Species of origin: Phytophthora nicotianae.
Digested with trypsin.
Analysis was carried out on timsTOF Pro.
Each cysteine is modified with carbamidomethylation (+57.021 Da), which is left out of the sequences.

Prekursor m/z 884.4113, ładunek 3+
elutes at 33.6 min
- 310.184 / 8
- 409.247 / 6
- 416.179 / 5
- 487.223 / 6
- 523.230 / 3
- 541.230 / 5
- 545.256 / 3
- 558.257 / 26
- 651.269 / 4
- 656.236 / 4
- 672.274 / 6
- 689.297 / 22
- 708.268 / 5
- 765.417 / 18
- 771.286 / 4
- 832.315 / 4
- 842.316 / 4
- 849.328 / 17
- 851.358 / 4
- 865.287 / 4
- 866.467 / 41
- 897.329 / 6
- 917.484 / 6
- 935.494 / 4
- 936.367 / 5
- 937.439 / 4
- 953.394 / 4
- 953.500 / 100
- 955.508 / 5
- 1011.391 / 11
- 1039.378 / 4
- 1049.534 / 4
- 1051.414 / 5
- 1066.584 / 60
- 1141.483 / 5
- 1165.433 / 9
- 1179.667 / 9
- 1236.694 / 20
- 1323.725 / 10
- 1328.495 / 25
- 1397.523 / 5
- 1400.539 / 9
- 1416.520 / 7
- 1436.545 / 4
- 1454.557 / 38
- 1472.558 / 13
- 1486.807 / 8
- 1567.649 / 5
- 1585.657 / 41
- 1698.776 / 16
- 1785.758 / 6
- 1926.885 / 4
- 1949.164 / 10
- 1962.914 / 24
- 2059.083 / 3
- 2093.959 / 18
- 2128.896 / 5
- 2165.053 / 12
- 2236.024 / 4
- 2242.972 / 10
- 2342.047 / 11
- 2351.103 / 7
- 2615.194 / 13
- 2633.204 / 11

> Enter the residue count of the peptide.
24 residues in total.

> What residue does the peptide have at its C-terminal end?
K, lysine.

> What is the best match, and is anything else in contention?
* SNVDAAMCSDNYSGLLSTDQIVYK (confidence 99%)

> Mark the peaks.
- 409.247: y3
- 416.179: b4
- 487.223: b5
- 541.230: b6-NH3
- 558.257: b6
- 672.274: b7-NH3
- 689.297: b7
- 765.417: y6
- 849.328: b8
- 866.467: y7
- 935.494: y8-H2O
- 936.367: b9
- 953.500: y8
- 1066.584: y9
- 1165.433: b11
- 1179.667: y10
- 1236.694: y11
- 1323.725: y12
- 1328.495: b12
- 1397.523: b13-H2O
- 1454.557: b14-H2O
- 1472.558: b14
- 1486.807: y13
- 1585.657: b15
- 1785.758: b17
- 1962.914: y17
- 2093.959: y18
- 2236.024: y20
- 2242.972: b21
- 2342.047: b22

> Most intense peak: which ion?
m/z 953.500 is due to y8, that is, the last 8 residues (STDQIVYK), charge 1+.

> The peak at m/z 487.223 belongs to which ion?
The peak at m/z 487.223 is assigned to b5, which represents the first 5 residues (SNVDA), charge 1+.

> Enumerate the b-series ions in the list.
b4, b5, b6, b7, b8, b9, b11, b12, b14, b15, b17, b21 and b22.

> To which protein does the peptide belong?
Uncharacterized protein (AM587_10013415, A0A0W8C1X1), residues 386 to 409 (other genes whose proteins hold it: 4).